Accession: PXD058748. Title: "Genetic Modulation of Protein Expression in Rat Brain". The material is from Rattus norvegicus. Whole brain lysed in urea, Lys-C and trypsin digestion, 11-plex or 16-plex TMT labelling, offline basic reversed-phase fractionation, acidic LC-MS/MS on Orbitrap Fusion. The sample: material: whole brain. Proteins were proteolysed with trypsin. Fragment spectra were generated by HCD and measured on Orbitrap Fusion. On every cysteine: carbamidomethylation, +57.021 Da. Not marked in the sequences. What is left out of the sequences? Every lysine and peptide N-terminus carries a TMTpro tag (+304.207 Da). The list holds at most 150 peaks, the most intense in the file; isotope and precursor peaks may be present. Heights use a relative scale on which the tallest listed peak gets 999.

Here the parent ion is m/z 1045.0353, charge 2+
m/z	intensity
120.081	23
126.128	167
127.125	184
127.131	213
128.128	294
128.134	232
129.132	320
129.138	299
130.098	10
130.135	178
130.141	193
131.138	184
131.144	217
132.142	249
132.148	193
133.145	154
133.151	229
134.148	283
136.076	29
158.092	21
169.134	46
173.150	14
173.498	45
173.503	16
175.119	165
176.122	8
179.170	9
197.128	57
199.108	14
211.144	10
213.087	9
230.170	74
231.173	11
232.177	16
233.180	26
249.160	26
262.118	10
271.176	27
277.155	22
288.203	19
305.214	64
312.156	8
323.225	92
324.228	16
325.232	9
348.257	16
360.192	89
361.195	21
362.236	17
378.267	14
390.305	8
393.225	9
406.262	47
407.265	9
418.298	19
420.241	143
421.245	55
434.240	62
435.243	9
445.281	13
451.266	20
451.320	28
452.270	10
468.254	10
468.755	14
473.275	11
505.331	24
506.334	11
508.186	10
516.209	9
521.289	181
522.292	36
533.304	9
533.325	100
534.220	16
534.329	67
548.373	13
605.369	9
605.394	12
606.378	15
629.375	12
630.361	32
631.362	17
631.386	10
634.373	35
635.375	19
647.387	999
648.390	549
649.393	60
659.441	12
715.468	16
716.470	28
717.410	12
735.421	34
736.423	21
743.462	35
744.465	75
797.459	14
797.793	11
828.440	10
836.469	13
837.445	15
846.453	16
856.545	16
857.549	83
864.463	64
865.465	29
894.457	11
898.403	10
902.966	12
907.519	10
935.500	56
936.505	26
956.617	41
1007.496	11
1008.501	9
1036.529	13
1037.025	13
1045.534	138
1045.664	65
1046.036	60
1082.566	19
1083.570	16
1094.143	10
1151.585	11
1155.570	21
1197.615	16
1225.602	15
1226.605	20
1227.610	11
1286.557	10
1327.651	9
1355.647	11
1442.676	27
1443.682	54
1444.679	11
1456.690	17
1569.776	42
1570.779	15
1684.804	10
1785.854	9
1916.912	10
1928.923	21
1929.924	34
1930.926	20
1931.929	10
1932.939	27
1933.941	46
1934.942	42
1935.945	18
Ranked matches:
#1 TDLTEAFNMDPVYLR	0.99
Formula: C87[13C]7H146N20[15N]2O29S; Share of listed intensity explained: 76%; Bonds covered: 12 of 14; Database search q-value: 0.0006; Neutral mass: 2088.056 Da
What each peak is:
| m/z | ion |
|---|---|
| 120.08 | imm(F) |
| 126.13 | reporter ion |
| 127.13 | reporter ion |
| 127.13 | reporter ion |
| 128.13 | reporter ion |
| 128.13 | reporter ion |
| 129.13 | reporter ion |
| 129.14 | reporter ion |
| 130.14 | reporter ion |
| 130.14 | reporter ion |
| 131.14 | reporter ion |
| 131.14 | reporter ion |
| 132.14 | reporter ion |
| 132.15 | reporter ion |
| 133.15 | reporter ion |
| 133.15 | reporter ion |
| 134.15 | reporter ion |
| 136.08 | imm(Y) |
| 158.09 | y1-NH3 |
| 169.13 | int PV-CO |
| 175.12 | y1 |
| 176.12 | y1 M+1 |
| 197.13 | int PV |
| 213.09 | int DP |
| 249.16 | int YL-CO |
| 262.12 | int FN |
| 271.18 | y2-NH3 |
| 277.16 | int YL |
| 288.20 | y2 |
| 305.21 | tag ion |
| 312.16 | int DPV |
| 360.19 | int PVY |
| 361.20 | int PVY M+1 |
| 378.27 | a1 |
| 406.26 | b1 |
| 407.27 | b1 M+1 |
| 434.24 | y3-NH3 |
| 435.24 | y3-NH3 M+1 |
| 451.27 | y3 |
| 452.27 | y3 M+1 |
| 473.28 | int PVYL |
| 508.19 | int FNMD |
| 521.29 | b2 |
| 522.29 | b2 M+1 |
| 533.30 | y4-NH3 |
| 606.38 | a3 |
| 630.36 | y5-NH3 |
| 631.36 | y5-NH3 M+1 |
| 634.37 | b3 |
| 635.38 | b3 M+1 |
| 647.39 | y5 |
| 648.39 | y5 M+1 |
| 649.39 | y5 M+2 |
| 717.41 | b4-H2O |
| 735.42 | b4 |
| 736.42 | b4 M+1 |
| 836.47 | a5 |
| 846.45 | b5-H2O |
| 864.46 | b5 |
| 865.47 | b5 M+1 |
| 935.50 | b6 |
| 936.51 | b6 M+1 |
| 1007.50 | y8 |
| 1008.50 | y8 M+1 |
| 1036.53 | precursor-NH3²⁺ |
| 1037.03 | precursor-NH3²⁺ M+1 |
| 1082.57 | b7 |
| 1083.57 | b7 M+1 |
| 1225.60 | y10 |
| 1226.61 | y10 M+1 |
| 1227.61 | y10 M+2 |
| 1327.65 | b9 |
| 1442.68 | b10 |